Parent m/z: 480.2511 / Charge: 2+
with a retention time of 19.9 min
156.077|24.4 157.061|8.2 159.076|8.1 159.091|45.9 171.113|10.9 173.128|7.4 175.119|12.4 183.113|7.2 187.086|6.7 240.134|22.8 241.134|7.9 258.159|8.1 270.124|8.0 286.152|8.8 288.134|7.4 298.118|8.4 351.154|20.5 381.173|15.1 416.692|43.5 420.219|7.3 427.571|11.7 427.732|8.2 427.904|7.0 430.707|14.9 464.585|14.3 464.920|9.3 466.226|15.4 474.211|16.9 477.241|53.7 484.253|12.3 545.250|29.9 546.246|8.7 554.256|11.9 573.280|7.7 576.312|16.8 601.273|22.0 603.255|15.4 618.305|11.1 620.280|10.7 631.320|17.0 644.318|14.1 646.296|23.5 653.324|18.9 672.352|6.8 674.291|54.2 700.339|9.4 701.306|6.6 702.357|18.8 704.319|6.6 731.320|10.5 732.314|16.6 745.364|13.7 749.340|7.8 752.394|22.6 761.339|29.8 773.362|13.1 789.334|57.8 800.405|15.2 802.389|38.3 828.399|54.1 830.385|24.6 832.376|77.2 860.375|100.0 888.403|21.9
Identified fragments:
- 156.077: y1 +H
- 484.253: y5
- 631.320: y6 +F
- 702.357: y7 +A
- 159.076: b2 +GT
- 240.134: b3-H2O
Rank 1: GTVAFSAGLH
Match confidence: strong, 85%
Other candidates: n/a
Mods: none | Chemical formula: C43H66N12O13 | Calculated monoisotopic mass: 958.4872 Da | Explained intensity: 8% | Bonds covered: 5 of 9 | Neutral mass: 958.488 Da | Peptide ends: one end was not made by the enzyme

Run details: Source organism: Nicotiana benthamiana. Agroinfiltrated leaves; biotin-labelled proteins enriched on streptavidin beads, or GFP-fusions immunoprecipitated with anti-GFP nanobody beads; on-bead or S-trap trypsin digestion; C18 nanoLC, Q Exactive Plus positive mode, top-10 DDA. Experimental condition: material: leaf; treatment: AZD-8055 (TOR inhibitor); dose: 10 µM. enzyme=trypsin. Fragment ions were generated by HCD.